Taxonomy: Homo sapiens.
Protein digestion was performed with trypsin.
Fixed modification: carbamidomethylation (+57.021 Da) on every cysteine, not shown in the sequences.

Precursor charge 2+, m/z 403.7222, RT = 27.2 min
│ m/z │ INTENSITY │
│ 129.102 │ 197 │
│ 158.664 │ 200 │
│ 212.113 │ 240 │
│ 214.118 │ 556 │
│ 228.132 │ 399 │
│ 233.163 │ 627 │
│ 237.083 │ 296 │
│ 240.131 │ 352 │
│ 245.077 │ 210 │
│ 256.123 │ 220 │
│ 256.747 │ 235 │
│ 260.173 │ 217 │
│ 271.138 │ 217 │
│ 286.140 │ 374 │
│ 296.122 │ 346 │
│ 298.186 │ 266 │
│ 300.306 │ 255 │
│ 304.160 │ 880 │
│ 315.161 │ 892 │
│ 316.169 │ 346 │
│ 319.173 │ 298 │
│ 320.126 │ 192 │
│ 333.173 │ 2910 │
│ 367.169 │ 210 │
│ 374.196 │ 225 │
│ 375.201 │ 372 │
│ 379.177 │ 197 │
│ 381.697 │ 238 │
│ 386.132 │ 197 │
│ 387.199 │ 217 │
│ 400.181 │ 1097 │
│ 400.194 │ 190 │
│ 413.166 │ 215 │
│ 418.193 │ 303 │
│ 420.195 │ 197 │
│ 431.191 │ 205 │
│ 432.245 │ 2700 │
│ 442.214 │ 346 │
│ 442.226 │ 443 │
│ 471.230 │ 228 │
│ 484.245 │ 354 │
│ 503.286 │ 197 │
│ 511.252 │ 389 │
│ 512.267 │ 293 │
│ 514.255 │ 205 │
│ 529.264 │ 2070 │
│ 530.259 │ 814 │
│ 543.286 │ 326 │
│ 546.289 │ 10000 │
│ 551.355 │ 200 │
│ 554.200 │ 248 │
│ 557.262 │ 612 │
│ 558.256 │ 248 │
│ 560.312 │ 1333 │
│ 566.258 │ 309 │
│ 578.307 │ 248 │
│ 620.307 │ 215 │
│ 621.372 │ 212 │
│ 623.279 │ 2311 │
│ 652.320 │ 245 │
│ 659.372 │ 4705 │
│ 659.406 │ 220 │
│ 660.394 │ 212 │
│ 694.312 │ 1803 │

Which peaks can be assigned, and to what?
y3 333.17 | y4 432.25 | y5 546.29 | y6 659.37 | b3 375.20 | y1-H2O 129.10 | y5-NH3 529.26 | a2 233.16 | int NV 214.12 | int IN 228.13 | int NVG 271.14 | int VGE 286.14 | int NVGE 400.18

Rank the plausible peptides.
FINVGEK
Assignment confidence: probable, 95%

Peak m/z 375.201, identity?
That's b3 at m/z 375.201, in other words the first 3 residues (FIN), charge 1+.

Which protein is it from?
Inward rectifier potassium channel 2 (KCNJ2, P63252), residues 58 to 64 (shared; other genes: 1).